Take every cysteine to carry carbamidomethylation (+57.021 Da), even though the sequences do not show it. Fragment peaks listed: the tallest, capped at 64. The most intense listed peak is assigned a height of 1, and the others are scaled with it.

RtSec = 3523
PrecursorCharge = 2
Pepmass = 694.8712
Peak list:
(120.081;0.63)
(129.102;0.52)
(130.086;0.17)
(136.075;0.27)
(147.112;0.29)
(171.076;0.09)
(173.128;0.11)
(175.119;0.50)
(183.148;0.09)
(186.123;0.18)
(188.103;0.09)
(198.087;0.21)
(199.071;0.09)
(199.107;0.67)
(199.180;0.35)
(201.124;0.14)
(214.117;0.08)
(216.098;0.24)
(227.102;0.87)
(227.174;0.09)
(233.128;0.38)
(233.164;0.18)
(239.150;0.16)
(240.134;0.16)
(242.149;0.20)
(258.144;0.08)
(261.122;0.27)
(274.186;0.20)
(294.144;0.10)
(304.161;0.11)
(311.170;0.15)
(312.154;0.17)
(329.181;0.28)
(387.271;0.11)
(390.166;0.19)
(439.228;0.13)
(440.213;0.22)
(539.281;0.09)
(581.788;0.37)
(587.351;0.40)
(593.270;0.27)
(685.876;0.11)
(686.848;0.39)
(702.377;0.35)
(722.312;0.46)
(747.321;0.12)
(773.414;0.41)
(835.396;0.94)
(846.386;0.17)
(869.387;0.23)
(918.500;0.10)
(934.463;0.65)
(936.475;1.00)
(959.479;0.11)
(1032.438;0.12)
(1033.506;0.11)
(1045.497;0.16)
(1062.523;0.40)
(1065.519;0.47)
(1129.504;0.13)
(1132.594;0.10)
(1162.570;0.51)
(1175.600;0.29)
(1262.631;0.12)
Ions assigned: y1 175.119; y2 274.186; y3 387.271; y5 587.351; y6 702.377; y7 773.414; y8 936.475; y9 1065.519; y10 1162.570; y10^2 581.788; b2 227.174; a2 199.180; int. PEY 390.166; Imm-Y 136.075
Call: LLPEYAN[Deamidated]AEIVR
Confidence: firm, 99%
Also possible: none found
Modifications: deamidation on N7
Mass error: -5.0 ppm
Bonds covered: 9 of 11
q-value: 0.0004
Protein match: MYG1 exonuclease (Myg1, Q9JK81)
Protein positions: 66-77
Neutral mass: 1387.728 Da
Residues the ladder does not order: A8-E9

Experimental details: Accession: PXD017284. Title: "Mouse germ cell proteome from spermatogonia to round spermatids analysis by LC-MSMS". Organism(s): Mus musculus. The sample was digested using trypsin. Acquisition details: instrument Q Exactive HF, fragmentation HCD.